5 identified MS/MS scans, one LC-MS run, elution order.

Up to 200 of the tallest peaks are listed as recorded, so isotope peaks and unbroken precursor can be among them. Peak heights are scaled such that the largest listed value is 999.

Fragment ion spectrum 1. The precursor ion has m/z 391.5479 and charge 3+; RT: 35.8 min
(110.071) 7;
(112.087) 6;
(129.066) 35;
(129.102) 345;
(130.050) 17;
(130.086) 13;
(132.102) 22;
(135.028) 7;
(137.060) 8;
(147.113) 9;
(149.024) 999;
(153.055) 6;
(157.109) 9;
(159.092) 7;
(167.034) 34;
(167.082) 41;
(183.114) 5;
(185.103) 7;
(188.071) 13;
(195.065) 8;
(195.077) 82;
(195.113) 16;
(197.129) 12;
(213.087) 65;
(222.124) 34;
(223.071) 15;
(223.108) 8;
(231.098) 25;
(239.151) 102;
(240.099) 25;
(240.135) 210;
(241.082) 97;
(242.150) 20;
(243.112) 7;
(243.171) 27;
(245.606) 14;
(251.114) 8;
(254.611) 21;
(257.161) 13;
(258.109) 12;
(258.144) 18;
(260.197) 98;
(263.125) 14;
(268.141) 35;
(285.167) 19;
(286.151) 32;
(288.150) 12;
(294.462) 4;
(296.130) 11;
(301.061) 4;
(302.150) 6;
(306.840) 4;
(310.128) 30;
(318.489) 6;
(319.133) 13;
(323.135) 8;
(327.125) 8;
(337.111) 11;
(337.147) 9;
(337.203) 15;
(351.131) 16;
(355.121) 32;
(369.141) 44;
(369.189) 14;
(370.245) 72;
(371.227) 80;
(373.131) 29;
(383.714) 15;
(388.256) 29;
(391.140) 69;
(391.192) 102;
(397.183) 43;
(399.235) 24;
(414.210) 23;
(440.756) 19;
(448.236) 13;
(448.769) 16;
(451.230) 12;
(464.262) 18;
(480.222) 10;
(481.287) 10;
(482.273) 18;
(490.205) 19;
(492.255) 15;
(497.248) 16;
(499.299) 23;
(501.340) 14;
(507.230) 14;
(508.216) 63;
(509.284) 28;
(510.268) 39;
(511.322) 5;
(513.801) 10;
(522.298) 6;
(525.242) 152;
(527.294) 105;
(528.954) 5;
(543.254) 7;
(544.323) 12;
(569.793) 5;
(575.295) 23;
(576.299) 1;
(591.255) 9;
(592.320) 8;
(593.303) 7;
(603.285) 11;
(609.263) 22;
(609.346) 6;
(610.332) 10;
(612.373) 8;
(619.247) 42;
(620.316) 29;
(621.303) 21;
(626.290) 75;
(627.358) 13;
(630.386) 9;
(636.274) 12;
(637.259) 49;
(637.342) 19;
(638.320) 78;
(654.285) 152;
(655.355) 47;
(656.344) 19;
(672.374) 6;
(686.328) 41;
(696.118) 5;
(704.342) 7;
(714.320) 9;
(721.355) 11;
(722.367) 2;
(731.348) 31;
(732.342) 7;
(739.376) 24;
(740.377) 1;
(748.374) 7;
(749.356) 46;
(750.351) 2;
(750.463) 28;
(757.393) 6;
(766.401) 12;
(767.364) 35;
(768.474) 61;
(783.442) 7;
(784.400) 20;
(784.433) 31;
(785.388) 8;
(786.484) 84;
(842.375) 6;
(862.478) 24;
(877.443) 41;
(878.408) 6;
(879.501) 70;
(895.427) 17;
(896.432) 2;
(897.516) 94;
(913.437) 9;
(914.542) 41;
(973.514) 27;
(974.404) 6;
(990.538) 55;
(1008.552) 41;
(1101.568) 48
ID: EEQRELQKL
Probability correct: 99%
Not ruled out: none
Matched intensity: 24%; Stretches of unproven order: none
Ions assigned: b4-H2O+ (525.242); b5-H2O+ (654.285); int QREL (527.294); y2+ (260.197); b2-H2O+ (241.082); y7-NH3+ (897.516); y6+ (786.484); y3-NH3+ (371.227); y3-H2O+ (370.245); y6-H2O+ (768.474); b3-H2O+ (369.141); y7+ (914.542); b6-H2O+ (767.364); y3+ (388.256); y2-NH3+ (243.171); a2+ (231.098); int REL (399.235); int EQR (414.210); y1+ (132.102); b7-H2O+ (895.427); y7-H2O++ (448.769); b4-H2O++ (263.125); y4+ (501.340); y5+ (630.386); b7+ (913.437); y5-H2O+ (612.373); b4+ (543.254); y8++ (522.298); immonium R-NH3 (112.087); b7-H2O+ 13C (896.432)

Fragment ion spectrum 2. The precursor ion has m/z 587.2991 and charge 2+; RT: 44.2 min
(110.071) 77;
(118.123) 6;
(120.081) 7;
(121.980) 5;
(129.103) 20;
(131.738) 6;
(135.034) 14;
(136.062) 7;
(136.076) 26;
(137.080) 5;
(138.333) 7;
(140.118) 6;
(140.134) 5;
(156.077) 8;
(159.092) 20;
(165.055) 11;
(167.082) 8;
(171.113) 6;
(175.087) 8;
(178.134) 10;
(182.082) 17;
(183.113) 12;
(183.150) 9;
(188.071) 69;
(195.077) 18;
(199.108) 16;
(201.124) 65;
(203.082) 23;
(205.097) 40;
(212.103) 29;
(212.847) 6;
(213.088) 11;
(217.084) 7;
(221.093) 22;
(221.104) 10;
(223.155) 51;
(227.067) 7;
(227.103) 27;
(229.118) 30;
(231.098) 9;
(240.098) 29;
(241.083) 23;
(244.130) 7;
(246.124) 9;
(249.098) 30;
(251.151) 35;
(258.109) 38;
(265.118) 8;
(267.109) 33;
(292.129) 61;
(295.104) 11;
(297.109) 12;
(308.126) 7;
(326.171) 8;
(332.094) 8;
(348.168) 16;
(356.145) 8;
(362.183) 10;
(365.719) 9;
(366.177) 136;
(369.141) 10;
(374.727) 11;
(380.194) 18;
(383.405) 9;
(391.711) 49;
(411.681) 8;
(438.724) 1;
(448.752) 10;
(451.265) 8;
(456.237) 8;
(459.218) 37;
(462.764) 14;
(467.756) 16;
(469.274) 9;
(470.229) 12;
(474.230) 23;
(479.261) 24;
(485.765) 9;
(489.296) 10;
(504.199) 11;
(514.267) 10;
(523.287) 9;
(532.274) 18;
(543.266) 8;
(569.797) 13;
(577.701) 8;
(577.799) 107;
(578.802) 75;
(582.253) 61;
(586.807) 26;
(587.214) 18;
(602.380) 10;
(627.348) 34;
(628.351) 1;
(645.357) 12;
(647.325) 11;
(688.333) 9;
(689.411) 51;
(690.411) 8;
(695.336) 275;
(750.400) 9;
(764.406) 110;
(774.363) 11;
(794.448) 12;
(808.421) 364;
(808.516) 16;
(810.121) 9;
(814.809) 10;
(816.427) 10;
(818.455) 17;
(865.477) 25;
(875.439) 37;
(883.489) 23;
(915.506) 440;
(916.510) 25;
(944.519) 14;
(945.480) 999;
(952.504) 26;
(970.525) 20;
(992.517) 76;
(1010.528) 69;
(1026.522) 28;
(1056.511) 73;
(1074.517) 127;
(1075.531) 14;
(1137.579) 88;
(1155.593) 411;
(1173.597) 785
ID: VEHIIREDY
Probability correct: 99%
Not ruled out: none
Matched intensity: 55%; Stretches of unproven order: none
Ions assigned: y7+ (945.480); prec+ (1173.597); y6+ (808.421); y5+ (695.336); b3+ (366.177); y8+ (1074.517); immonium H (110.071); b8+ (992.517); y8-H2O+ (1056.511); a2+ (201.124); y4+ (582.253); int HI-CO (223.155); int HI (251.151); int EH (267.109); int EH-H2O (249.098); b2+ (229.118); immonium Y (136.076); b4+ (479.261); int EHI (380.194); y1+ (182.082); y5++ (348.168); y2+ (297.109); b6++ (374.727); int EHI-H2O (362.183); b6-H2O++ (365.719); a4+ (451.265); immonium Y 13C (137.080)

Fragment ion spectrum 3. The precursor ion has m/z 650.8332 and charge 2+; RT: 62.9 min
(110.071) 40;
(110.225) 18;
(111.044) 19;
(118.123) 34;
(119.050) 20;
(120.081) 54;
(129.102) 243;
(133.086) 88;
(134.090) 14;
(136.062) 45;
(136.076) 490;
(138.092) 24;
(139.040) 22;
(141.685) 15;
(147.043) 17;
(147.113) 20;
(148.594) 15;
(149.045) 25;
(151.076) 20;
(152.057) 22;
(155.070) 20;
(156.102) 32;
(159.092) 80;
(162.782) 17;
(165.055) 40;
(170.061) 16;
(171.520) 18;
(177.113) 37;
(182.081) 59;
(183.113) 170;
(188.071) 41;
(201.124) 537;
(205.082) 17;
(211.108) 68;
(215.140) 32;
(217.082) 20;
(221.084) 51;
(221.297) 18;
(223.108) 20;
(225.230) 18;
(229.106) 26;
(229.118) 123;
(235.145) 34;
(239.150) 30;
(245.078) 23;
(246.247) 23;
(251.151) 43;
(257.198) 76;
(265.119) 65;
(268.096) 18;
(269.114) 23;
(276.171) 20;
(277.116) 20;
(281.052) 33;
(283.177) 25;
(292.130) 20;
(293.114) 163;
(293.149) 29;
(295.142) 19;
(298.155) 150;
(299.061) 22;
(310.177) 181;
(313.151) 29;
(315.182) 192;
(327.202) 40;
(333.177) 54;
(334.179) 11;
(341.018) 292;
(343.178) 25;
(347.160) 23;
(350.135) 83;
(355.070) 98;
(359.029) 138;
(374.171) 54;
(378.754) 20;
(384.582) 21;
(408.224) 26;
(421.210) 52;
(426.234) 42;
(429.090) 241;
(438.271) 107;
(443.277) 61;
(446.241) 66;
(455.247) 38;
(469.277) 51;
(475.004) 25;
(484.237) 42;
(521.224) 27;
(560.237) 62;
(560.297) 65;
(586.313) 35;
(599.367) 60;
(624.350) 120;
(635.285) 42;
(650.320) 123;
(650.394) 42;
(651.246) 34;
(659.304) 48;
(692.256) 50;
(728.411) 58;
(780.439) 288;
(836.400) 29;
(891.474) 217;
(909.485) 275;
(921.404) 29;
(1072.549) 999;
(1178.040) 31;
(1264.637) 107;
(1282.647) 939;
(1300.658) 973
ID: EVYEGVWKKY
Probability correct: 99%
Not ruled out: none
Matched intensity: 55%; Stretches of unproven order: G5-V6
Ions assigned: y8+ (1072.549); prec+ (1300.658); a2+ (201.124); immonium Y (136.076); y6+ (780.439); y7+ (909.485); y7-H2O+ (891.474); int WK (315.182); y2+ (310.177); int YE (293.114); b2+ (229.118); y4+ (624.350); y3+ (438.271); int YEG (350.135); immonium W (159.092); int KK (257.198); b2-H2O+ (211.108); y7-H2O++ (446.241); int YE-CO (265.119); b9++ (560.297); b5-H2O+ (560.237); int WKK (443.277); y1+ (182.081); b3-H2O+ (374.171); b6-H2O+ (659.304); y7++ (455.247); y9++ (586.313); y2-NH3+ (293.149); b4+ (521.224); int GVW (343.178)

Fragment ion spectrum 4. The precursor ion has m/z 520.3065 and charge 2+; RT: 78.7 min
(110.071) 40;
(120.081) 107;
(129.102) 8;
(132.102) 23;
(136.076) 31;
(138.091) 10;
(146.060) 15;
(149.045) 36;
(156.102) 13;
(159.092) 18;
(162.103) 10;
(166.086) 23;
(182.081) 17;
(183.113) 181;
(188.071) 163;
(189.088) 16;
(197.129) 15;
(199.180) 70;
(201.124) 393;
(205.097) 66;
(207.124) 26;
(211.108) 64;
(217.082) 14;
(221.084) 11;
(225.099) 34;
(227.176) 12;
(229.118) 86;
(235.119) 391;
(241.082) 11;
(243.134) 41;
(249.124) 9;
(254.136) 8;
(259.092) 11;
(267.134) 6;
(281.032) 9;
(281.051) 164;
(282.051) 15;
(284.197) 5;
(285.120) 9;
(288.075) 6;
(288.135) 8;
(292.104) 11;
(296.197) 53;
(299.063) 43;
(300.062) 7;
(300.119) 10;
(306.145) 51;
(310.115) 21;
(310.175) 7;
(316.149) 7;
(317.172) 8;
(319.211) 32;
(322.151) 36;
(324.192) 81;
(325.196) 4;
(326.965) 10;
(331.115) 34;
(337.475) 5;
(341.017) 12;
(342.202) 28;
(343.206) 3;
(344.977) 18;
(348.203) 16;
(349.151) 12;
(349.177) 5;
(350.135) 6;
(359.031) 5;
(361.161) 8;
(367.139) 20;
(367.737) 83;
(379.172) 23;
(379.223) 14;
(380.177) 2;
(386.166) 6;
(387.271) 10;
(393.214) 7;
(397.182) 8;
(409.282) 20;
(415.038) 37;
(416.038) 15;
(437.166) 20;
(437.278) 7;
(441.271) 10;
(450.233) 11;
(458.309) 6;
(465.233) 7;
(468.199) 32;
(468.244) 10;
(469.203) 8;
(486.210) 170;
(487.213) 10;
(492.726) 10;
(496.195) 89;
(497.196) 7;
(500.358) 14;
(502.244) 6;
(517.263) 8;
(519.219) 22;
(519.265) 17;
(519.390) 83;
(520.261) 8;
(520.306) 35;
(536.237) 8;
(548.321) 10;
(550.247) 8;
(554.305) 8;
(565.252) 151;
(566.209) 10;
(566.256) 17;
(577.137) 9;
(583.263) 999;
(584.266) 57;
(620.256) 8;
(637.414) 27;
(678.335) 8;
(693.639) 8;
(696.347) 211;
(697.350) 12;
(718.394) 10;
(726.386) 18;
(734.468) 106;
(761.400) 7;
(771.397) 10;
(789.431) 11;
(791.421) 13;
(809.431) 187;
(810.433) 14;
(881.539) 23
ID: SAFPHLRVL
Probability correct: 90%
Not ruled out: none
Matched intensity: 10%; Stretches of unproven order: S1-A2, R7-V8
Ions assigned: immonium F (120.081); y6+ (734.468); y6++ (367.737); b3+ (306.145); immonium H (110.071); prec++ (520.306); y5++ (319.211); y5+ (637.414); y1+ (132.102); y7+ (881.539); y4+ (500.358); y7++ (441.271); y3+ (387.271); b3-H2O+ (288.135)
Looks chimeric with: EVIIPHSGW [z=2] - y1+ (205.097); b2+ (229.118); b3+ (342.202); y3+ (349.151); y4+ (486.210); y5+ (583.263); y6+ (696.347); y7+ (809.431)

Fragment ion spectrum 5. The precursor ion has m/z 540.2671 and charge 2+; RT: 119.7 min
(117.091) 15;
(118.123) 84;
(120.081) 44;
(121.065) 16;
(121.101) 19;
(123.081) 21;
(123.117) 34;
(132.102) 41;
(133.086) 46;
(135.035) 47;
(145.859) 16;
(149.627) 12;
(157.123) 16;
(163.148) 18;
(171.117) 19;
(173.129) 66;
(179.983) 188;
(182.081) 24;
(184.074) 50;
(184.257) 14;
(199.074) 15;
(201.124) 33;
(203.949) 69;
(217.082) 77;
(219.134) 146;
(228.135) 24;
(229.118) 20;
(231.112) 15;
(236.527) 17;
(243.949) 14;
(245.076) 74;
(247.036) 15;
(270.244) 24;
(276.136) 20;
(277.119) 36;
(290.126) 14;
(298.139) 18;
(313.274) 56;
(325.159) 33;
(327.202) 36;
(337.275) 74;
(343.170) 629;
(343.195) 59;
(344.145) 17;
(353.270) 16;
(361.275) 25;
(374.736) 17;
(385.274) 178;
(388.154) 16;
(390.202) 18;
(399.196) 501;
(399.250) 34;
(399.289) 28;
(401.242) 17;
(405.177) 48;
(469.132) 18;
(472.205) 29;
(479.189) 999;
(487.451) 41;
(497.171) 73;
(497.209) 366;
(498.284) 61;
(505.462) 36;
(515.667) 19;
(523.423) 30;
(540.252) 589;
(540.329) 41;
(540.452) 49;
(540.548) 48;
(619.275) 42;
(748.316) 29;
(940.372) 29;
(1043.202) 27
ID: DEVQFEISI
Probability correct: 90%
Not ruled out: none
Matched intensity: 9%; Stretches of unproven order: D1-E2
Ions assigned: y2+ (219.134); a2+ (217.082); b2+ (245.076); immonium F (120.081); b5+ (619.275); y1+ (132.102); y2-H2O+ (201.124); b4+ (472.205); b6+ (748.316); b3+ (344.145)

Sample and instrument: Taxonomy: Homo sapiens. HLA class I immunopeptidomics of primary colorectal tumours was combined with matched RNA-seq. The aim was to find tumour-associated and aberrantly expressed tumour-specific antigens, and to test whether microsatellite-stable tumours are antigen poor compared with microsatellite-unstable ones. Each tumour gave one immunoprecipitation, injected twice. Conditions of this sample: material: primary tumor tissue (large intestine); clinical group: colorectal adenocarcinoma; extract: HLA class I peptides (W6/32 immunoprecipitation). Digestion: none; peptides measured without protease treatment. The spectra were recorded on Orbitrap Ascend.